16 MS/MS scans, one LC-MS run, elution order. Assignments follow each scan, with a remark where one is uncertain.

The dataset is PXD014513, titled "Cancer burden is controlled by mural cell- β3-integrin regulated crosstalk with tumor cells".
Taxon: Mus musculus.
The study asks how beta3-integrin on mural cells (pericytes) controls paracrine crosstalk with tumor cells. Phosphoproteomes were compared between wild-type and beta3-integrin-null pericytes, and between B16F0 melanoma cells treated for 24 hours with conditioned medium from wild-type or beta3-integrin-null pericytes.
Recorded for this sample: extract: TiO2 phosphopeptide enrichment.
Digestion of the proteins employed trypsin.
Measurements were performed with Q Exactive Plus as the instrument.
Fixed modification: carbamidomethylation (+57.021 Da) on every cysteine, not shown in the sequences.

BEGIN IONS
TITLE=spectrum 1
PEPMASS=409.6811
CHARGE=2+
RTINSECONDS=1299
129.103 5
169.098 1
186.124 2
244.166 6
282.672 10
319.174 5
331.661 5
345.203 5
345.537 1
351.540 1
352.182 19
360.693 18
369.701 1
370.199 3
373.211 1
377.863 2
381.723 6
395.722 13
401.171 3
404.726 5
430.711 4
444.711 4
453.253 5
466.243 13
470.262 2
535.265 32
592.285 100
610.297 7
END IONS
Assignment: KGS[Phospho]FSGR
Probability correct: 98%
Other contenders: n/a
Calculated monoisotopic mass: 817.3484 Da
Bonds covered: 3 of 6
Precursor neutral mass: 817.348 Da
Ions assigned: 592.285 = y6-H3PO4 | 535.265 = y5-H3PO4 | 360.693 = precursor-H3PO4++ | 466.243 = y4 | 319.174 = y3 | 401.171 = precursor-NH3++ | 186.124 = b2 | 169.098 = b2-NH3

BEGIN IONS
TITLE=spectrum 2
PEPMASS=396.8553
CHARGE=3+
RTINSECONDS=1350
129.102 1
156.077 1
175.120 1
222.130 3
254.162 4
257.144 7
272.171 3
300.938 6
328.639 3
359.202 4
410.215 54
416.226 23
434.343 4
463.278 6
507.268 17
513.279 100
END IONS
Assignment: RPSS[Phospho]PAPGPSR
Probability correct: 70%
Other contenders: RPS[Phospho]SPAPGPSR, 30%
Same sequence; the site is what is uncertain.
Precursor neutral mass: 1187.544 Da
Ions assigned, assuming the first: 513.279 = y5 | 410.215 = b4-H3PO4 | 416.226 = y4 | 507.268 = b5-H3PO4 | 257.144 = y5++ | 254.162 = b2 | 359.202 = y3 | 175.120 = y1

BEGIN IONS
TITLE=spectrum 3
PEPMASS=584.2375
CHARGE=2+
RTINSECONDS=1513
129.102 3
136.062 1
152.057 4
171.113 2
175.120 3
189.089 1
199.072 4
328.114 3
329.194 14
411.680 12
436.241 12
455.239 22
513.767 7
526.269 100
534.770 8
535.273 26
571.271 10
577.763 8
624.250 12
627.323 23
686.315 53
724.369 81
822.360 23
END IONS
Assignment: ESEPTAGS[Phospho]PGR
Probability correct: 99%
Other contenders: n/a
Calculated monoisotopic mass: 1166.4605 Da
Bonds covered: 4 of 10
Precursor neutral mass: 1166.460 Da
Ions assigned: 526.269 = y6-H3PO4 | 724.369 = y8-H3PO4 | 627.323 = y7-H3PO4 | 822.360 = y8 | 455.239 = y5-H3PO4 | 329.194 = y3 | 624.250 = y6 | 411.680 = y8++ | 199.072 = b2-H2O | 328.114 = b3-H2O | 175.120 = y1 | 189.089 = a2

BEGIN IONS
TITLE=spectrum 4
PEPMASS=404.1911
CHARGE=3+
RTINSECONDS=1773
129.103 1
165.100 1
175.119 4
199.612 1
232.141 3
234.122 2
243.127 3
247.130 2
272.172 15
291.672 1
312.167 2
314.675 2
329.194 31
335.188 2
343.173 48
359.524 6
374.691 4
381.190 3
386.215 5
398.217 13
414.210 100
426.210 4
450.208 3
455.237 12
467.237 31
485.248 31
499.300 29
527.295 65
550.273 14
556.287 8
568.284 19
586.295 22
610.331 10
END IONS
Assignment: RADALTSS[Phospho]PGR
Probability correct: 98%
Other contenders: n/a
Calculated monoisotopic mass: 1209.5503 Da
Bonds covered: 7 of 10
Precursor neutral mass: 1209.551 Da
Ions assigned: 414.210 = b4 | 527.295 = b5 | 343.173 = b3 | 329.194 = y3 | 485.248 = y5-H3PO4 | 499.300 = a5 | 586.295 = y6-H3PO4 | 398.217 = y4-H3PO4 | 610.331 = b6-H2O | 386.215 = a4 | 175.119 = y1 | 243.127 = y5-H3PO4++ | 232.141 = y2 | 312.167 = y3-NH3 | 314.675 = b6++ | 165.100 = y3++ | 199.612 = y4-H3PO4++

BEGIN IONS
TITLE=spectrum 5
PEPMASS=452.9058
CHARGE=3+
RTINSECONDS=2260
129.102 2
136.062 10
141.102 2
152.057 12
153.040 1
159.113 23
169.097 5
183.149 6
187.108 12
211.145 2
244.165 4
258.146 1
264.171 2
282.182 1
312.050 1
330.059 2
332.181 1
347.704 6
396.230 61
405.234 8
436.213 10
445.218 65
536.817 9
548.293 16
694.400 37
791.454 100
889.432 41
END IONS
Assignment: SVAPLPPQRS[Phospho]PK
Probability correct: 90%
Other contenders: n/a
Calculated monoisotopic mass: 1355.6963 Da
Bonds covered: 4 of 11
Precursor neutral mass: 1355.696 Da
Ions assigned: 791.454 = y7-H3PO4 | 445.218 = y7++ | 396.230 = y7-H3PO4++ | 889.432 = y7 | 694.400 = y6-H3PO4 | 159.113 = a2 | 187.108 = b2 | 436.213 = y7-H2O++ | 536.817 = y10-H3PO4++ | 183.149 = internal PL-CO | 347.704 = y6-H3PO4++ | 169.097 = b2-H2O | 244.165 = y2 | 211.145 = internal PL | 129.102 = y1-H2O | 282.182 = internal APL | 258.146 = b3

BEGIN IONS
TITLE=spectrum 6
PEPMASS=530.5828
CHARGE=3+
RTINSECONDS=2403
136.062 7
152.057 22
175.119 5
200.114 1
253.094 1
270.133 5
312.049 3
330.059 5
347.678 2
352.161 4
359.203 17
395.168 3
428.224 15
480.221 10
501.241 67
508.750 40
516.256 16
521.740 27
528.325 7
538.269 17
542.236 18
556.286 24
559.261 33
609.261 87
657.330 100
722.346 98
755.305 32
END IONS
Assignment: VDHGAEIITQS[Phospho]PSR
Probability correct: 98%
Other contenders: n/a
Calculated monoisotopic mass: 1588.7247 Da
Bonds covered: 7 of 13
Precursor neutral mass: 1588.727 Da
Ions assigned: 657.330 = y6-H3PO4 | 722.346 = b7 | 609.261 = b6 | 755.305 = y6 | 556.286 = y5-H3PO4 | 359.203 = y3 | 428.224 = y4-H3PO4 | 480.221 = b5 | 175.119 = y1 | 352.161 = b3 | 395.168 = internal HGAE | 253.094 = internal DH

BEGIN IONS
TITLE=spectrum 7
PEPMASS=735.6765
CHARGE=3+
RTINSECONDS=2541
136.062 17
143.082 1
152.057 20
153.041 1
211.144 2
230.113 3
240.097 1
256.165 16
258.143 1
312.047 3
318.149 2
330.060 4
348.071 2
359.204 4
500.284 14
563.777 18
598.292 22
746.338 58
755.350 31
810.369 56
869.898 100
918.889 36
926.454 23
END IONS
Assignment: AALLTQQADS[Phospho]PEDREPQQK
Probability correct: 90%
Other contenders: n/a
Calculated monoisotopic mass: 2204.0111 Da
Bonds covered: 5 of 18
Precursor neutral mass: 2204.008 Da
Ions assigned: 869.898 = y15-H3PO4++ | 918.889 = y15++ | 755.350 = y13-H3PO4++ | 926.454 = y16-H3PO4++ | 598.292 = y10-H3PO4++ | 563.777 = y9++ | 256.165 = b3 | 500.284 = y4 | 230.113 = internal TQ | 258.143 = y2-NH3 | 143.082 = b2

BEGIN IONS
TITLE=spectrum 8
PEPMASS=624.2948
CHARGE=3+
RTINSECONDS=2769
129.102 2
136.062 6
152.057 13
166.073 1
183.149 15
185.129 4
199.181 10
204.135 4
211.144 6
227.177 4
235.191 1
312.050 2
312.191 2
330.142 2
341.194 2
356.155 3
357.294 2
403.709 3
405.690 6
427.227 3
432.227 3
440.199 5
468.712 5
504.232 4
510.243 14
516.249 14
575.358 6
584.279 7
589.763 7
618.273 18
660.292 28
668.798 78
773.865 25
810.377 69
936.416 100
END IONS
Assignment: LIPITGGNAGS[Phospho]PEDQHGK
Probability correct: 99%
Other contenders: n/a
Calculated monoisotopic mass: 1869.8622 Da
Bonds covered: 5 of 17
Precursor neutral mass: 1869.863 Da
Ions assigned: 936.416 = y9-H3PO4 | 668.798 = y14-H3PO4++ | 810.377 = y7 | 773.865 = y16-H3PO4++ | 618.273 = y13-H3PO4++ | 183.149 = internal IP-CO | 199.181 = a2 | 589.763 = y12-H3PO4++ | 584.279 = y5 | 211.144 = internal IP | 405.690 = y7++ | 468.712 = y9-H3PO4++ | 440.199 = y8-H3PO4++ | 227.177 = b2 | 504.232 = y10-H3PO4++ | 204.135 = y2 | 129.102 = y1-H2O | 330.142 = internal TGGN | 341.194 = y3 | 312.191 = internal PIT

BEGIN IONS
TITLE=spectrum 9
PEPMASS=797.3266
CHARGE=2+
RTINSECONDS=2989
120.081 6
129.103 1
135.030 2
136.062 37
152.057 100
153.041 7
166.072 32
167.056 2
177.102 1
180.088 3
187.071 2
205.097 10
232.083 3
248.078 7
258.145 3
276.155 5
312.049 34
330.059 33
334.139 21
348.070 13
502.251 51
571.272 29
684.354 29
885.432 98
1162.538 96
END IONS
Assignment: FGEYNSNIS[Phospho]PEEK
Probability correct: 99%
Other contenders: n/a
Calculated monoisotopic mass: 1592.6396 Da
Bonds covered: 4 of 12
Precursor neutral mass: 1592.639 Da
Ions assigned: 885.432 = y8-H3PO4 | 1162.538 = y10-H3PO4 | 502.251 = y4 | 684.354 = y6-H3PO4 | 571.272 = y5-H3PO4 | 334.139 = b3 | 205.097 = b2 | 120.081 = immonium F | 276.155 = y2 | 258.145 = y2-H2O | 187.071 = internal GE | 177.102 = a2 | 129.103 = y1-H2O

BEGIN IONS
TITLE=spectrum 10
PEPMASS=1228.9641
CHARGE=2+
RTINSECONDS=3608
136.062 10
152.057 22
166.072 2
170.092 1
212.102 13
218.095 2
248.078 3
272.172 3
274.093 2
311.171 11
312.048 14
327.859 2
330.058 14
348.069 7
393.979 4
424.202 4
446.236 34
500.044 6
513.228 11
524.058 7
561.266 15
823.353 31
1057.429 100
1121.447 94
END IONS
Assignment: NMPNVSDSETYNS[Phospho]DFDDSSPR
Probability correct: 90%
Other contenders: n/a
Calculated monoisotopic mass: 2455.9111 Da
Bonds covered: 4 of 20
Precursor neutral mass: 2455.914 Da
Ions assigned: 1057.429 = b10-H2O | 1121.447 = y10-H3PO4 | 446.236 = y4 | 823.353 = y7 | 561.266 = y5 | 212.102 = internal PN | 311.171 = internal PNV | 513.228 = internal PNVSD | 272.172 = y2 | 218.095 = a2

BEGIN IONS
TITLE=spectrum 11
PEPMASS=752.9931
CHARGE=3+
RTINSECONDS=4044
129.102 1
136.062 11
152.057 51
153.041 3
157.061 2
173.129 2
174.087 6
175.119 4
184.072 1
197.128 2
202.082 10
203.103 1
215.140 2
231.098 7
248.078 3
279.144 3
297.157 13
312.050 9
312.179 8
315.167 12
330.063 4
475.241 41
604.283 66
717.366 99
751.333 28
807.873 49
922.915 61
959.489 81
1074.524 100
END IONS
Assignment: NSITEIS[Phospho]DNEDELLEYHR
Probability correct: 99%
Other contenders: n/a
Calculated monoisotopic mass: 2255.9584 Da
Bonds covered: 9 of 17
Precursor neutral mass: 2255.957 Da
Ions assigned: 1074.524 = y8 | 717.366 = y5 | 959.489 = y7 | 604.283 = y4 | 922.915 = y15-H3PO4++ | 807.873 = y13-H3PO4++ | 475.241 = y3 | 751.333 = y12-H3PO4++ | 297.157 = b3-H2O | 315.167 = b3 | 202.082 = b2 | 312.179 = y2 | 231.098 = internal TE | 174.087 = a2 | 175.119 = y1 | 197.128 = internal IT-H2O | 215.140 = internal IT | 203.103 = internal TE-CO | 184.072 = b2-H2O

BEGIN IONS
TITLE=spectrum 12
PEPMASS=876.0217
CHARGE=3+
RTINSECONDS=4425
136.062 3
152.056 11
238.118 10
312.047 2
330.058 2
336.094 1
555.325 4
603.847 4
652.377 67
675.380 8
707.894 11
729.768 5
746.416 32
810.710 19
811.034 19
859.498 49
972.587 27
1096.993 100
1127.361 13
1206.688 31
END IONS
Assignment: S[Phospho]PAGS[Phospho]EDCDDEPPHLIALSSVNR
Probability correct: 90%
Other contenders: n/a
Calculated monoisotopic mass: 2625.0455 Da
Bonds covered: 8 of 22
Precursor neutral mass: 2625.043 Da
Ions assigned: 1096.993 = y20-H3PO4++ | 652.377 = y12++ | 859.498 = y8 | 746.416 = y7 | 1206.688 = y11 | 972.587 = y9 | 707.894 = y13-H2O++ | 238.118 = b3-H3PO4 | 675.380 = y6 | 603.847 = y11++ | 555.325 = y10++ | 336.094 = b3

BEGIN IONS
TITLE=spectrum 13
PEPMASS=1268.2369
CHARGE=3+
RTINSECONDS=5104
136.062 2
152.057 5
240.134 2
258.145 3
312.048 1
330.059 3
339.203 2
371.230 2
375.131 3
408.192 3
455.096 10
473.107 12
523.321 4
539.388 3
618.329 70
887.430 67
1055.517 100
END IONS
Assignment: ASVLGLGDGEEAAPPLRS[Phospho]DPEGGDS[Phospho]PLPAPGDPLTCK
Probability correct: 60%
Other contenders: n/a
Precursor neutral mass: 3801.689 Da
Ions assigned: 1055.517 = y10 | 618.329 = y5 | 887.430 = y8 | 523.321 = b6-H2O | 408.192 = y3 | 258.145 = b3 | 371.230 = b4 | 240.134 = b3-H2O

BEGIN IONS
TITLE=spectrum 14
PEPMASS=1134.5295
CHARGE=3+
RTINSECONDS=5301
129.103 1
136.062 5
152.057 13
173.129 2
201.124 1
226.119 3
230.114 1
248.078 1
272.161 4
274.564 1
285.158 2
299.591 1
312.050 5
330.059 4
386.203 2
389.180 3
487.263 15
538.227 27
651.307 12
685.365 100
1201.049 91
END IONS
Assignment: GVQTPQYLNPFDEPETFVMIKDS[Phospho]PPQSTR
Probability correct: 55%
Other contenders: GVQTPQYLNPFDEPET[Phospho]FVMIKDSPPQSTR, 5%
Same sequence; the site is what is uncertain.
Precursor neutral mass: 3400.567 Da
Ions assigned, assuming the first: 685.365 = y6 | 1201.049 = y20++ | 226.119 = internal PQ | 389.180 = internal PQY | 386.203 = b4 | 285.158 = b3 | 230.114 = internal QT | 129.103 = a2

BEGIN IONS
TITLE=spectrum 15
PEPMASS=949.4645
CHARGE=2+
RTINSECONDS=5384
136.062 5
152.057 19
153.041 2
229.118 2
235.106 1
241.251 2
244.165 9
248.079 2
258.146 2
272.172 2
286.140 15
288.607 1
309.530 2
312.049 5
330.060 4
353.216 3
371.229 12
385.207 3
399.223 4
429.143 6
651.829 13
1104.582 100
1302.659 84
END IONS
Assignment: LDGLVDT[Phospho]PTGYIESLPK
Probability correct: 85%
Other contenders: n/a
Calculated monoisotopic mass: 1896.9122 Da
Bonds covered: 5 of 16
Precursor neutral mass: 1896.914 Da
Ions assigned: 1104.582 = y10 | 1302.659 = y12-H3PO4 | 286.140 = b3 | 651.829 = y12-H3PO4++ | 371.229 = a4 | 244.165 = y2 | 399.223 = b4 | 385.207 = internal DGLV | 229.118 = b2 | 258.146 = a3

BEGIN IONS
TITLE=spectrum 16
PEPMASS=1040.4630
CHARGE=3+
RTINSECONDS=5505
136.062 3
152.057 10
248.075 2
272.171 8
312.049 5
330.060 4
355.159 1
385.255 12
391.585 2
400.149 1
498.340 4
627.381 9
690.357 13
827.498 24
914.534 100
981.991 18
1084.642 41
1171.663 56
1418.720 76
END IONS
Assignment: DSSQES[Phospho]QSGTVSDAELSCSGISSLEILPR
Probability correct: 20%
Other contenders: DSSQESQS[Phospho]GTVSDAELSCSGISSLEILPR, 15%; DS[Phospho]SQESQSGTVSDAELSCSGISSLEILPR, 15%; DSS[Phospho]QESQSGTVSDAELSCSGISSLEILPR, 15%
Same sequence; the site is what is uncertain.
Precursor neutral mass: 3118.367 Da
Ions assigned, assuming the first: 914.534 = y8 | 1418.720 = y13 | 1171.663 = y11 | 1084.642 = y10 | 827.498 = y7 | 385.255 = y3 | 627.381 = y5 | 272.171 = y2 | 498.340 = y4 | 400.149 = b4-H2O